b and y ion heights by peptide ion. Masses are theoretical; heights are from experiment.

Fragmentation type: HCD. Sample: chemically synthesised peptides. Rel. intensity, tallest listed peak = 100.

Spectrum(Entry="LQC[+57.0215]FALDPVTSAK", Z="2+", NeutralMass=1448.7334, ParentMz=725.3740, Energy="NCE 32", mz=[147.1128, 218.1499, 242.1499, 305.1819, 402.1806, 406.2296, 505.2980, 549.2490, 602.3508, 604.8026, 620.2861, 717.3777, 830.4618, 901.4989, 1048.5674, 1208.5980], h=[3, 4, 67, 12, 28, 24, 2, 2, 100, 2, 3, 26, 23, 32, 21, 35], assignment=["y1", "y2", "b2", "y3", "b3", "y4", "y5", "b4", "y6", "y11++", "b5", "y7", "y8", "y9", "y10", "y11"])

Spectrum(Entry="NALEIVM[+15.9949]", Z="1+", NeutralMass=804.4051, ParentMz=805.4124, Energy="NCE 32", mz=[166.0532, 186.0873, 265.1216, 299.1714, 378.2057, 428.2140, 507.2483, 541.2980, 640.3665], h=[42, 24, 42, 54, 10, 100, 4, 20, 5], assignment=["y1", "b2", "y2", "b3", "y3", "b4", "y4", "b5", "b6"])

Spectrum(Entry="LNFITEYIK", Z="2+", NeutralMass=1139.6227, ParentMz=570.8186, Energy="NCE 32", mz=[147.1128, 228.1343, 260.1969, 375.2027, 423.2602, 457.2551, 552.3028, 653.3505, 766.4345, 913.5029, 1027.5459], h=[14, 90, 13, 27, 21, 1, 13, 100, 55, 84, 31], assignment=["y1", "b2", "y2", "b3", "y3", "y7++", "y4", "y5", "y6", "y7", "y8"])

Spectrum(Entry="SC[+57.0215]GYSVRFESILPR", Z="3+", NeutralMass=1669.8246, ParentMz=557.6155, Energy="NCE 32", mz=[175.1190, 248.0699, 272.1717, 305.0914, 385.2558, 509.2956, 558.8298, 585.3719, 602.3458, 683.8775, 712.3882, 792.4036, 861.4828], h=[1, 8, 2, 3, 1, 2, 4, 4, 18, 17, 100, 5, 2], assignment=["y1", "b2", "y2", "b3", "y3", "y8++", "y9++", "y5", "y10++", "y11++", "y12++", "y13++", "y7"])

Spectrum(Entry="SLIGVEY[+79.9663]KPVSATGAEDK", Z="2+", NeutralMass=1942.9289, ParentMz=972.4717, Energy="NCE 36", mz=[147.1128, 201.1234, 262.1397, 314.2074, 371.2289, 391.1823, 462.2195, 470.2973, 519.2409, 620.2886, 673.3054, 691.3257, 713.3549, 737.8267, 778.3577, 815.8716, 872.4137, 877.4261, 974.4789, 1102.5739, 1345.6035, 1474.6461, 1630.7360], h=[13, 51, 30, 10, 24, 11, 8, 4, 26, 25, 7, 18, 7, 3, 40, 21, 8, 7, 100, 16, 7, 7, 3], assignment=["y1", "b2", "y2", "b3", "b4", "y3", "y4", "b5", "y5", "y6", "y12++", "y7", "b13++", "y13++", "y8", "y15++", "y16++", "y9", "y10", "y11", "y12", "y13", "y15"])